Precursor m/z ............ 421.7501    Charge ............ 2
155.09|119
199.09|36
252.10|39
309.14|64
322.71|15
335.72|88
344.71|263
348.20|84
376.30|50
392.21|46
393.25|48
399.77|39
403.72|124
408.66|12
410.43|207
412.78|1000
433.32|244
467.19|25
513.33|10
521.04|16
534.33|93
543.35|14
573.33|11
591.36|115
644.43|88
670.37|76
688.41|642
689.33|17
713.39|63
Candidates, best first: no peptide assigned

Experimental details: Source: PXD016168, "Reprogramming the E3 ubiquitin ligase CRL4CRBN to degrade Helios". The sample is from Homo sapiens. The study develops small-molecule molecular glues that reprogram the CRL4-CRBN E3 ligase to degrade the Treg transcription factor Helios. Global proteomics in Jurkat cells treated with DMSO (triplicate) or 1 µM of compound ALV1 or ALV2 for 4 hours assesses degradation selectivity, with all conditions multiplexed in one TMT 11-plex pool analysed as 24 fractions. Sample details: run type: fraction series; strain: Jurkat; material: cells; health: T-cell acute lymphoblastic leukemia cell line; time: 4 hours; tmt channels: vehicle (DMSO) x3, ALV1 1 µM, ALV2 1 µM; fraction: 4. Proteolysis was carried out with trypsin. Run on Orbitrap Fusion Lumos, fragmented with CID. Fragment masses are of low resolution, good to about 0.5 m/z.